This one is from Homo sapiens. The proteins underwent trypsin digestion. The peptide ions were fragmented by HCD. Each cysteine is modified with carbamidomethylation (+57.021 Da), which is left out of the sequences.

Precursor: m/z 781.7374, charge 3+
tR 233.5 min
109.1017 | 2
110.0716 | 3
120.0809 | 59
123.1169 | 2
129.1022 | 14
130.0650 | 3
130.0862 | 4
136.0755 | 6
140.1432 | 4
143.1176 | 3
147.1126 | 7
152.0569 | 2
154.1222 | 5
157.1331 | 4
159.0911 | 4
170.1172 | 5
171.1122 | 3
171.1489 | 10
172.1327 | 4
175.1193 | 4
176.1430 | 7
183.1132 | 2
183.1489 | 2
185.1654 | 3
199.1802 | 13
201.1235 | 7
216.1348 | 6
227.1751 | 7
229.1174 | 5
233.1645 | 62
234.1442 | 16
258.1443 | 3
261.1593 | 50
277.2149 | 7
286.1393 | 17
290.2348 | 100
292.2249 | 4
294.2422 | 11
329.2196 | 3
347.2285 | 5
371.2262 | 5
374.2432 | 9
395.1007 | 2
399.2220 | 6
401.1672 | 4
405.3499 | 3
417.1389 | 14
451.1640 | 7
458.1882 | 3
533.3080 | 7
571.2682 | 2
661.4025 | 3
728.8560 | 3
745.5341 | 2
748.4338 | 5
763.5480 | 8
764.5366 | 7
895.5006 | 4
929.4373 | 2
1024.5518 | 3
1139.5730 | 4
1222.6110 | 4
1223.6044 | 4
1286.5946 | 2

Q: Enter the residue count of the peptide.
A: 20 residues.

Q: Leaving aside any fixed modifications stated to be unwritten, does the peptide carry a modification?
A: Yes, it bears oxidation on M11.

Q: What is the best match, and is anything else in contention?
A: FLILGDIDGLM[Oxidation]DEFSKWLSK, 0.99

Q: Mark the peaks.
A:
* 120.0809 = immonium F
* 129.1022 = y1-H2O
* 130.0862 = y1-NH3
* 143.1176 = internal-LG-CO
* 147.1126 = y1
* 159.0911 = immonium W
* 171.1122 = internal-LG
* 183.1132 = internal-LS-H2O
* 199.1802 = internal-LI-CO
* 201.1235 = internal-LS
* 216.1348 = y2-H2O
* 227.1751 = internal-LI
* 229.1174 = internal-DI
* 233.1645 = a2
* 234.1442 = y2
* 261.1593 = b2
* 286.1393 = internal-LGD
* 329.2196 = y3-H2O
* 347.2285 = y3
* 374.2432 = b3
* 399.2220 = internal-ILGD
* 401.1672 = internal-GDID
* 533.3080 = y4
* 661.4025 = y5
* 728.8560 = y12²⁺
* 748.4338 = y6
* 895.5006 = y7
* 1024.5518 = y8
* 1139.5730 = y9
* 1222.6110 = y10-CH4SO
* 1223.6044 = y10-CH4SO M+1

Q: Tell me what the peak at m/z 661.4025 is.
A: You are looking at y5 at m/z 661.4025, which corresponds to the last 5 residues (KWLSK), charge 1+.